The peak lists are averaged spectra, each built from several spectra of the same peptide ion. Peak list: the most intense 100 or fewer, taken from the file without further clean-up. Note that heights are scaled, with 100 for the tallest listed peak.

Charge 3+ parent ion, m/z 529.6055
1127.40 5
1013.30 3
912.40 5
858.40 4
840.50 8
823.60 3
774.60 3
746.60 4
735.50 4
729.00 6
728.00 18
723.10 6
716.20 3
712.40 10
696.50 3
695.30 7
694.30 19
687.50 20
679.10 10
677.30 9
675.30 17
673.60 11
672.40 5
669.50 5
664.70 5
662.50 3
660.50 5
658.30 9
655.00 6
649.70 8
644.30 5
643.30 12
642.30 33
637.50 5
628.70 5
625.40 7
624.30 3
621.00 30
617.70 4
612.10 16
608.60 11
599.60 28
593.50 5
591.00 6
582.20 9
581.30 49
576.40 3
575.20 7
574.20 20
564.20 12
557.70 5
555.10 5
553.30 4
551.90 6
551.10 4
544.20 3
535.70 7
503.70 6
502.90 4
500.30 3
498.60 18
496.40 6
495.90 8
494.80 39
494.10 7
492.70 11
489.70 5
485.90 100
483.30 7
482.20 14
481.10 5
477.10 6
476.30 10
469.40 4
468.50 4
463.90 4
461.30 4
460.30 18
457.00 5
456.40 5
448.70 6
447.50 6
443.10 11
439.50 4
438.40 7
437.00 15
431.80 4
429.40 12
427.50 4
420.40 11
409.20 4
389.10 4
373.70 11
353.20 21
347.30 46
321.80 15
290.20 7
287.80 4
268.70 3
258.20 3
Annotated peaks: 290.20 y2 +DR | 347.30 y3 +G | 460.30 y4 +I | 574.20 y5 +N | 675.30 y6 +T | 373.70 y7^2 +A | 494.80 y9^2 +LE | 500.30 b4 | 712.40 b6 +VL | 912.40 b8 +EA | 564.20 b10^2 +TN | 621.00 b11^2 +I | 658.30 y6-17 | 429.40 y8-18^2 | 485.90 y9-18^2 | 353.20 b3-18 | 482.20 b4-18 | 581.30 b5-18 | 694.30 b6-18 | 612.10 b11-18^2 | 461.30 y4 M+1 | 575.20 y5 M+1 | 582.20 b5-18 M+1 | 695.30 b6-18 M+1
Matches:
1. ELQEVLEATNIGDR - confident
PTMs: none; Share of listed intensity explained: 47%; Bond coverage: 9 of 13; Protein: Lon protease homolog, mitochondrial (pim1, Q09769); Position in protein: 400-413; Taxon: Schizosaccharomyces pombe; Stretches of unproven order: E1-E4, D13-R14

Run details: Origin (species): Schizosaccharomyces pombe. Tandem mass spectra were obtained by CID. Fragment m/z values are accurate only to about 0.5.